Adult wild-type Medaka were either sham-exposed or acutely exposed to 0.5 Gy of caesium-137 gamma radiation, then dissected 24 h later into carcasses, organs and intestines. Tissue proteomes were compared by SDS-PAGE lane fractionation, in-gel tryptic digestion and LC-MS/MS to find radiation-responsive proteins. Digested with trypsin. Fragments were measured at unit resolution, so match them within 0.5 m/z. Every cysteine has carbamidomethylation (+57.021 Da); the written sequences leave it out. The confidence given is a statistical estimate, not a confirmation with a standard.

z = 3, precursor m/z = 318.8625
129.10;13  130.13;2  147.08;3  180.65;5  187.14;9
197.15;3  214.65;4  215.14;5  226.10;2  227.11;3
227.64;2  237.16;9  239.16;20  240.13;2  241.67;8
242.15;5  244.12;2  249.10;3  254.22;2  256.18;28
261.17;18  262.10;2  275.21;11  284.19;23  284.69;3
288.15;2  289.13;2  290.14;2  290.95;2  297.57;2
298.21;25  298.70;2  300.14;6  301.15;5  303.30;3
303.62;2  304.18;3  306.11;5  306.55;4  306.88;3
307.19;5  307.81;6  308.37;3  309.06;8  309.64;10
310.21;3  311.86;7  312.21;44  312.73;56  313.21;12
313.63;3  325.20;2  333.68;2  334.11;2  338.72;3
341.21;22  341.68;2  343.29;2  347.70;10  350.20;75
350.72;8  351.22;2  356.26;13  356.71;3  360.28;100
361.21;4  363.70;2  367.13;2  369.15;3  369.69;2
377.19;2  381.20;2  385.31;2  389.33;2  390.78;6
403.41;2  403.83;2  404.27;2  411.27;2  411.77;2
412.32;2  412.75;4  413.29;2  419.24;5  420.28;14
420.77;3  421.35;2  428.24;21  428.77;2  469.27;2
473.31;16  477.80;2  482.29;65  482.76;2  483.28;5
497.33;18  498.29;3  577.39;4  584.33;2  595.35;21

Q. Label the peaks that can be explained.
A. 147.08: y1+ +K, 261.17: y2+ +N, 360.28: y3+ +V, 473.31: y4+ +I, 237.16: y4++, 350.20: y6++ +PE, 428.24: y7++ +R, 256.18: b2+ +VR, 482.29: b4+ +PE, 595.35: b5+ +I, 298.21: b5++, 347.70: b6++ +V, 341.21: y6-H2O++, 239.16: b2-NH3+, 312.73: precursor-H2O+++, 361.21: y3+ 13C

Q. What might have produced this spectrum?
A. VRPEIVNK
Confidence in the match: 0.99

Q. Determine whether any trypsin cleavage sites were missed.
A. Missed cleavages: none.